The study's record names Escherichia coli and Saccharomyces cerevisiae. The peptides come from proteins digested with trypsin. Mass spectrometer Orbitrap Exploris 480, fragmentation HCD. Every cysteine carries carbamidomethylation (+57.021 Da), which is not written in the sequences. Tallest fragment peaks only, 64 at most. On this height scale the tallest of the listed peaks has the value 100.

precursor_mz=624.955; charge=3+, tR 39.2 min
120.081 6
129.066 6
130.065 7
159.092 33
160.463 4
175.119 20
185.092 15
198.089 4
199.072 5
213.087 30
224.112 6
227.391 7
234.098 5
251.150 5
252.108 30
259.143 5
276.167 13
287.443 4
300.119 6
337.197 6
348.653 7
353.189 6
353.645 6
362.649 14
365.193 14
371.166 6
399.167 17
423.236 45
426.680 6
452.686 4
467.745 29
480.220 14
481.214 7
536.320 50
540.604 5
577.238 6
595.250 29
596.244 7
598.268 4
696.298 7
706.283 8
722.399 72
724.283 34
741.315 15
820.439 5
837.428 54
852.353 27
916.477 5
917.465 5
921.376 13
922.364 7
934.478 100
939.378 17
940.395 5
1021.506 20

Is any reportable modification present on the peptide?
Modifications to report: none.

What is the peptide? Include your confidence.
#1 GGHLDDEQSPDWLFTR, probability 99%

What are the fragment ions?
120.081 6 imm(F)
129.066 6 unassigned
130.065 7 unassigned
159.092 33 imm(W)
160.463 4 unassigned
175.119 20 y1
185.092 15 SP internal
198.089 4 unassigned
199.072 5 unassigned
213.087 30 PD internal
224.112 6 a3
227.391 7 unassigned
234.098 5 b3-H2O
251.150 5 HL internal
252.108 30 b3
259.143 5 y2-NH3
276.167 13 y2
287.443 4 unassigned
300.119 6 SPD internal
337.197 6 a4
348.653 7 unassigned
353.189 6 y5-NH3 2+
353.645 6 b7-H2O 2+
362.649 14 b7 2+
365.193 14 b4
371.166 6 unassigned
399.167 17 PDW internal
423.236 45 y3
426.680 6 b8 2+
452.686 4 unassigned
467.745 29 y7 2+
480.220 14 b5
481.214 7 unassigned
536.320 50 y4
540.604 5 unassigned
577.238 6 b6-H2O
595.250 29 b6
596.244 7 unassigned
598.268 4 unassigned
696.298 7 a7
706.283 8 b7-H2O
722.399 72 y5
724.283 34 b7
741.315 15 unassigned
820.439 5 unassigned
837.428 54 y6
852.353 27 b8
916.477 5 y7-H2O
917.465 5 unassigned
921.376 13 b9-H2O
922.364 7 b9-NH3
934.478 100 y7
939.378 17 b9
940.395 5 unassigned
1021.506 20 y8